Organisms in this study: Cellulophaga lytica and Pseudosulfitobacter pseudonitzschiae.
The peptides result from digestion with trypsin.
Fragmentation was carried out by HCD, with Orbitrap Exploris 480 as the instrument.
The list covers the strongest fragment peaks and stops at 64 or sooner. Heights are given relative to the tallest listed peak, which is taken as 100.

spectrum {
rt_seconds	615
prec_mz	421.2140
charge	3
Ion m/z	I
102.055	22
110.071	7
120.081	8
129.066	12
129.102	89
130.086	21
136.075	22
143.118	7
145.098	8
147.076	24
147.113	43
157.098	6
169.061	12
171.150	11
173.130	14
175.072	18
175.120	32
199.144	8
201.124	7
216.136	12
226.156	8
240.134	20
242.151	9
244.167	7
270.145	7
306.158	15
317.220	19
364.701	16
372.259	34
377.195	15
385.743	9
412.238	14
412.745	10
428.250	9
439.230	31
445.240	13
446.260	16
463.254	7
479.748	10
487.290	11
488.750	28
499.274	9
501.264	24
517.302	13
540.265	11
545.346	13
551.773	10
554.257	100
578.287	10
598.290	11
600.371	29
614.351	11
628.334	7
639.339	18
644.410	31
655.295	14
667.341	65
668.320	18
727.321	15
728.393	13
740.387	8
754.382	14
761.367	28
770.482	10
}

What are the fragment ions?
147.113 is y1 | 317.220 is y3 | 446.260 is y4 | 517.302 is y5 | 761.367 is y7 | 445.240 is y8^2+ | 488.750 is y9^2+ | 501.264 is b5 | 129.102 is y1-H2O | 130.086 is y1-NH3 | 428.250 is y4-H2O | 628.334 is y6-H2O | 479.748 is y9-H2O^2+ | 169.061 is b2-H2O | 598.290 is b6-H2O | 727.321 is b7-H2O | 102.055 is a1

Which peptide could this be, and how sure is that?
EGVSKDEAEGIK
Posterior probability: 99%

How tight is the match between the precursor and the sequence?
Taking 421.2139 as the calculated m/z, the error equals +0.3 ppm.

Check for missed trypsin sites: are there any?
Number missed: 1, directly after K5.

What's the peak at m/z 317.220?
Ion: y3. m/z: 317.220. Corresponds to the last 3 residues (GIK), charge 1+.

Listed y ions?
y1, y3, y4, y5, y7, y8 and y9.